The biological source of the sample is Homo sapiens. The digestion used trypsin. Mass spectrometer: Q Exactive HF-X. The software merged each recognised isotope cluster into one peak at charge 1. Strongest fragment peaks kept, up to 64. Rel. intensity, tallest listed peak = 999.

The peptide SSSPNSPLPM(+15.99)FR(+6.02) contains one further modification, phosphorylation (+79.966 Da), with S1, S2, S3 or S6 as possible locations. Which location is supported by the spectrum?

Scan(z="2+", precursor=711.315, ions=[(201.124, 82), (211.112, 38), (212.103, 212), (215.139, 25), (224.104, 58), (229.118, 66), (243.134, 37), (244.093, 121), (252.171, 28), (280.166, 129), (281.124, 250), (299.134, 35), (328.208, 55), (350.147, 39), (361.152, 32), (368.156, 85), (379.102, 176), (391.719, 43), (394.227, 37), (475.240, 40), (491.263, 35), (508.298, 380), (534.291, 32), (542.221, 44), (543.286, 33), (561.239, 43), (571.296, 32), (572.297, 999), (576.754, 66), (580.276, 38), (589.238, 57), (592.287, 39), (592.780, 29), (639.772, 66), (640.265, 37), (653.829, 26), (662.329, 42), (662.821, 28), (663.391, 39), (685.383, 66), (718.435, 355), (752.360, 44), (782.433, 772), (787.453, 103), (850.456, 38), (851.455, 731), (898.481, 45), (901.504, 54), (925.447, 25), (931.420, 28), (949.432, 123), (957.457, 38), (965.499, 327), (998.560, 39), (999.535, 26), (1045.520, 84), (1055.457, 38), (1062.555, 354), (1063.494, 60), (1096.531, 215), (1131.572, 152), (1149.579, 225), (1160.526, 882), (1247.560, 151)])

Site = S6; peptide = SSSPNS(+79.97)PLPM(+15.99)FR(+6.02). y7 at 949.432 and y9 at 1160.526 can be matched with the modification on S6, but not with it on S3. What is seen for y7 at 949.432, y9 at 1160.526 and y10 at 1247.560 fits S6 and does not fit S2. Checked against y7 at 949.432, y9 at 1160.526 and y10 at 1247.560: S6 fits, no fit for S1.

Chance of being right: 99%
Assigned peaks: 572.297 -> y4 | 1160.526 -> y9 | 782.433 -> y6 | 851.455 -> y7-H3PO4 | 508.298 -> y4-CH4SO | 718.435 -> y6-CH4SO | 1062.555 -> y9-H3PO4 | 965.499 -> y8-H3PO4 | 281.124 -> int(SPN-H2O) | 1149.579 -> y10-H3PO4 | 1096.531 -> y9-CH4SO | 212.103 -> int(PN) | 379.102 -> int(PNS(+79.97)) | 1247.560 -> y10 | 949.432 -> y7 | 244.093 -> b3-H2O | 685.383 -> y5 | 589.238 -> int(PNS(+79.97)PL) | 328.208 -> y2 | 542.221 -> b6-H3PO4 | 752.360 -> b8-H3PO4 | 391.719 -> y6++ | 662.329 -> prec-H3PO4++ | 475.240 -> y3 | 299.134 -> int(SPN) | 662.821 -> prec-H3PO4++ isotope | 931.420 -> y7-H2O